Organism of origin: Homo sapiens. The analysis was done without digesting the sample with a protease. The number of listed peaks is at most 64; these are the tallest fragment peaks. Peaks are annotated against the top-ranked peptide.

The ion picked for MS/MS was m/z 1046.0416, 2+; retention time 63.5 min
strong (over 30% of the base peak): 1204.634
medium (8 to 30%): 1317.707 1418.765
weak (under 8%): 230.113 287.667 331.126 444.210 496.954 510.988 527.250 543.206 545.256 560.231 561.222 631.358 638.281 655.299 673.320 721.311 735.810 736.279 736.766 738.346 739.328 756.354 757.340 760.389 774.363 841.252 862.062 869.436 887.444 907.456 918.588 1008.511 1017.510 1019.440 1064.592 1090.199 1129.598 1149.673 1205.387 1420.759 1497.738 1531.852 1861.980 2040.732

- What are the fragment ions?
  631.36 [y6], 760.39 [y7], 907.46 [y8], 1008.51 [y9], 1204.63 [y11], 1317.71 [y12], 1418.77 [y13], 1531.85 [y14], 1861.98 [y17], 230.11 [b2], 560.23 [b5], 673.32 [b6], 774.36 [b7], 887.44 [b8], 543.21 [b5-NH3], 655.30 [b6-H2O], 756.35 [b7-H2O], 757.34 [b7-NH3], 869.44 [b8-H2O], 331.13 [int SNE], 444.21 [int SNEI]

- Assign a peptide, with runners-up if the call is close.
  TQSNEITIPVTFESRAQLG (near certain)

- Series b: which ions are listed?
  b2, b5, b6, b7 and b8.

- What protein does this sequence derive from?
  Heat shock protein beta-1 (HSPB1, P04792), residues 174 to 192.

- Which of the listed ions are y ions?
  y6, y7, y8, y9, y11, y12, y13, y14 and y17.